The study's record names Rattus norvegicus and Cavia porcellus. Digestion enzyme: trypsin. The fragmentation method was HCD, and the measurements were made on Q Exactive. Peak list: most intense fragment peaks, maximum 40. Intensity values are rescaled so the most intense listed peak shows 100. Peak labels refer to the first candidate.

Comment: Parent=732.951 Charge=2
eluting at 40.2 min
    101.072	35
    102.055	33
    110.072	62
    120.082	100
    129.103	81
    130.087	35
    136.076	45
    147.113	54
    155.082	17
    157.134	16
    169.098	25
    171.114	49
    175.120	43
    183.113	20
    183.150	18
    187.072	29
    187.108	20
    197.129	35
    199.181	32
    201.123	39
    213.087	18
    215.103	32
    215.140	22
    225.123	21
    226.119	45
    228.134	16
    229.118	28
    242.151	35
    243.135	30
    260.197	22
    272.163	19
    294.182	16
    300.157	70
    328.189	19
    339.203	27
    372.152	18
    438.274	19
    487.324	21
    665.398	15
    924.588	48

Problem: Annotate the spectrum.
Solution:
| m/z | ion |
|---|---|
| 147.11 | y1 +K |
| 260.20 | y2 +L |
| 487.32 | y4 +NL |
| 924.59 | y8 |
| 171.11 | b2 +IG |
| 300.16 | b3 +E |
| 129.10 | y1-H2O |
| 130.09 | y1-NH3 |
| 272.16 | a3 |
| 339.20 | LQP internal |
| 438.27 | PQIV internal |
| 665.40 | PQIVNL internal |
| 101.07 | imm. Q |
| 102.06 | imm. E |

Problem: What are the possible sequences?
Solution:
  IGELQPQIVNLLK | 0.99

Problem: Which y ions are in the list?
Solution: y1, y2, y4 and y8.

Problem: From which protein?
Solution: Collagen type VI alpha 3 chain (COL6A3, A0A286XZP1, Cavia porcellus), residues 368 to 380.

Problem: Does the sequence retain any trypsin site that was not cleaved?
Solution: No site was missed.

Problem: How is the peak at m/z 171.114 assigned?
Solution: Identity of m/z 171.114: b2 - the first 2 residues (IG), charge 1+.